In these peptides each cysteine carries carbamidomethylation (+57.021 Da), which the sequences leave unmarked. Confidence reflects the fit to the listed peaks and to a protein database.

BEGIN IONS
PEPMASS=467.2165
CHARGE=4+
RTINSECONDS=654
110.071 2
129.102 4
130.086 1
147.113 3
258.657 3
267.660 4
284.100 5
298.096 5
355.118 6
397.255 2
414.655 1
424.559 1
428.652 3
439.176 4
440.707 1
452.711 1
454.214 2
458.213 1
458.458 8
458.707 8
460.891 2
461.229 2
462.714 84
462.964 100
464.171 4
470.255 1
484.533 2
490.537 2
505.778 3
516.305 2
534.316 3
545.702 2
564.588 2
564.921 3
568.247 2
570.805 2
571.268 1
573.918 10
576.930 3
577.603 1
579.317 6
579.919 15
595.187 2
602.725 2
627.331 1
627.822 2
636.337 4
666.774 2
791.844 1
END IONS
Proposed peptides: {"HCCHNFAYNKHIHK": 0.99}
Mods: only the fixed ones; Molecular formula: C81H116N28O20S2; Monoisotopic mass: 1864.8362 Da; Bond coverage: 12 of 13; Observed mass: 1864.837 Da; Residues the ladder does not order: C3-H4
Annotation: 110.07 -> imm H | 129.10 -> y1-H2O | 130.09 -> y1-NH3 | 147.11 -> y1 | 267.66 -> y4++ | 298.10 -> b2 | 355.12 -> b5++ | 397.26 -> y3 | 424.56 -> y10+++ | 428.65 -> b6++ | 462.71 -> precursor-H2O++++ | 462.96 -> precursor-NH3++++ | 464.17 -> b7++ | 490.54 -> b11+++ | 505.78 -> y8++ | 516.31 -> y4-H2O | 534.32 -> y4 | 545.70 -> b8++ | 570.81 -> y9-NH3++ | 573.92 -> b13+++ | 576.93 -> y13+++ | 579.32 -> y9++ | 595.19 -> b4 | 602.73 -> b9++ | 627.82 -> y10-NH3++ | 636.34 -> y10++ | 666.77 -> b10++ | 791.84 -> b12++

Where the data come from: Sample details: run type: standard. Fragmented by HCD. Material: synthetic peptides.